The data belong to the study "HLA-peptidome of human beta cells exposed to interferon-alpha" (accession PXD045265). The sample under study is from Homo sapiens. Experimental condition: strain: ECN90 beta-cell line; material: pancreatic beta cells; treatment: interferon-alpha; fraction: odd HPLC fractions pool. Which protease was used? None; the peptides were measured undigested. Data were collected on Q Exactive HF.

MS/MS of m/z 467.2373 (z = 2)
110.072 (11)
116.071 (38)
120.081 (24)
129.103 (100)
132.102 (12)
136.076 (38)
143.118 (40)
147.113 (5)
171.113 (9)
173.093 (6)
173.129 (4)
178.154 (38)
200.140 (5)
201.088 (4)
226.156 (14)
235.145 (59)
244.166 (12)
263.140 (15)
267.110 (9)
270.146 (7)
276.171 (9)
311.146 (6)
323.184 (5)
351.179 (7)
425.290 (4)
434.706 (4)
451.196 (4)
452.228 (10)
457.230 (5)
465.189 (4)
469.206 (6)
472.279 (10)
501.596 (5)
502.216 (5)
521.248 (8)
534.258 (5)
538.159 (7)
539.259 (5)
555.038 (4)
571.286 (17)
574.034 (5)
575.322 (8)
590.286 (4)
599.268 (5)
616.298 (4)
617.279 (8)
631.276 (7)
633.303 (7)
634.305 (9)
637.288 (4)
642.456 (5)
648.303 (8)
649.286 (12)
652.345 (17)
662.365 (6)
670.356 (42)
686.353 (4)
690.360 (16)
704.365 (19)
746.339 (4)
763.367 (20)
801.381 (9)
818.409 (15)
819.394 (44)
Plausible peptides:
  GLFKEENP	almost certain, 98%
PTMs: none | Monoisotopic mass: 932.4603 Da | Precursor mass error: -0.3 ppm | Matched intensity: 24% | Bond coverage: 5 of 7 | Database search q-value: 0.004 | Precursor neutral mass: 932.460 Da | Residues whose order the peaks leave open: G1-L2, K4-E5
Annotation: a2 (143.118), y1 (116.071), F immonium (120.081), y6 (763.367), b6 (704.365), b7 (818.409), b7-NH3 (801.381), b2 (171.113), b5 (575.322), internal-FKEE (534.258), y5-NH3 (599.268), y5 (616.298), b6-H2O (686.353), y6-NH3 (746.339)